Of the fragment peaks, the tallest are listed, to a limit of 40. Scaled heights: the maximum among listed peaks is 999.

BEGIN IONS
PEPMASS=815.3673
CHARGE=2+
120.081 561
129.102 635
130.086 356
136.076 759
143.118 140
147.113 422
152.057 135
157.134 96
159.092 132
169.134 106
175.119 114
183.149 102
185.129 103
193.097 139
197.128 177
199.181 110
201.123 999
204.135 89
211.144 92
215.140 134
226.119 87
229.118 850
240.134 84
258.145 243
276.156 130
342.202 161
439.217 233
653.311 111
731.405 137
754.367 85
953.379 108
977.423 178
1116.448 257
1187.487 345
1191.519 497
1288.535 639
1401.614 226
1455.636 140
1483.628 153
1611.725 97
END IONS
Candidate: DLLTAYYDVDYEK and a sodium ion in place of a proton (+21.982 Da), position not fixed by the fragments
Reliability: fairly high
Protein's organism: Mus musculus
Neutral mass: 1628.720 Da
Peak annotations: 147.113 y1, 276.156 y2, 439.217 y3, 653.311 y5, 953.379 y7, 1116.448 y8, 1187.487 y9, 1288.535 y10, 1401.614 y11, 229.118 b2, 342.202 b3, 977.423 b8, 1191.519 b10, 1483.628 b12, 129.102 y1-H2O, 130.086 y1-NH3, 258.145 y2-H2O, 201.123 a2, 1455.636 a12, 197.128 int. LT-H2O, 215.140 int. LT, 136.076 immonium Y

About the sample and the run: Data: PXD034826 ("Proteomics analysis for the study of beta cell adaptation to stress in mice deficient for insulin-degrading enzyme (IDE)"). organism=Mus musculus. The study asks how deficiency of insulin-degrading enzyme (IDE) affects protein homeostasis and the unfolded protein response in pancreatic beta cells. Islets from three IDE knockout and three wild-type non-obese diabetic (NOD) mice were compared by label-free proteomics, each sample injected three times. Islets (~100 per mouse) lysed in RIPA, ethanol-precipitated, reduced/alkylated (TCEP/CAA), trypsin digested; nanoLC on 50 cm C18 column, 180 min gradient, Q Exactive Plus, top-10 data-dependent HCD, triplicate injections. Conditions of this sample: strain: NOD; material: pancreatic islets. The proteins underwent trypsin digestion. Peaks come from MaxQuant's processed lists, in which most multiply charged fragments are given as 1+.